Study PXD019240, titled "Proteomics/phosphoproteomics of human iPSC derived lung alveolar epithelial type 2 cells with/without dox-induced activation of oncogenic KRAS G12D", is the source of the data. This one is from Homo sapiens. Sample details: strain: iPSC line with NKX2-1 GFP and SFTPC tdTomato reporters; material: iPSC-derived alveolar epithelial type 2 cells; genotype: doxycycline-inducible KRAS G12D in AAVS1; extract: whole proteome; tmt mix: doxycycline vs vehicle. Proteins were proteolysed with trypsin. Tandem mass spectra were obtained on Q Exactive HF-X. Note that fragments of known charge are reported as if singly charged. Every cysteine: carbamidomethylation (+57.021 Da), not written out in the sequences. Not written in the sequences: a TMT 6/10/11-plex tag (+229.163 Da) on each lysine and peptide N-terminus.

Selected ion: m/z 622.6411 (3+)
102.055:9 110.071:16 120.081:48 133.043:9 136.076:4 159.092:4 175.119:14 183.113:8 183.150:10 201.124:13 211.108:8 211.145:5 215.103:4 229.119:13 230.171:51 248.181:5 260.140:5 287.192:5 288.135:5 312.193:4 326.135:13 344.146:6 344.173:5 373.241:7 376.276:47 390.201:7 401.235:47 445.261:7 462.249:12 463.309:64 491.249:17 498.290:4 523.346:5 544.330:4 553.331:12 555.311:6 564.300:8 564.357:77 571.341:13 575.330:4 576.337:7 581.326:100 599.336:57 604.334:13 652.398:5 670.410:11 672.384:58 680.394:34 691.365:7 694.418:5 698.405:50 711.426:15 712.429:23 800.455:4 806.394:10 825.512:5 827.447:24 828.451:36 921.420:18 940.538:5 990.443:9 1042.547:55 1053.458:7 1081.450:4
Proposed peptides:
- CTLSDDCIPLTWR (very high, 99%)
Modifications: only the fixed ones
Molecular formula: C77[13C]4H129N20[15N]O25S2
Calculated mass: 1864.9014 Da
Precursor mass error: +0.0 ppm
Bond coverage: 11 of 12
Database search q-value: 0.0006
Protein match: CD320 antigen (CD320, Q9NPF0)
Position in protein: 139-151
Identified fragments: 133.04 imm. C(cam), 159.09 imm. W, 175.12 y(1), 230.17 whole tag, 344.17 y(2)-NH3, 390.20 b(1), 462.25 y(3), 491.25 b(2), 575.33 y(4), 576.34 a(3), 604.33 b(3), 672.38 y(5), 691.37 b(4), 806.39 b(5), 921.42 b(6), 1053.46 a(7), 1081.45 b(7)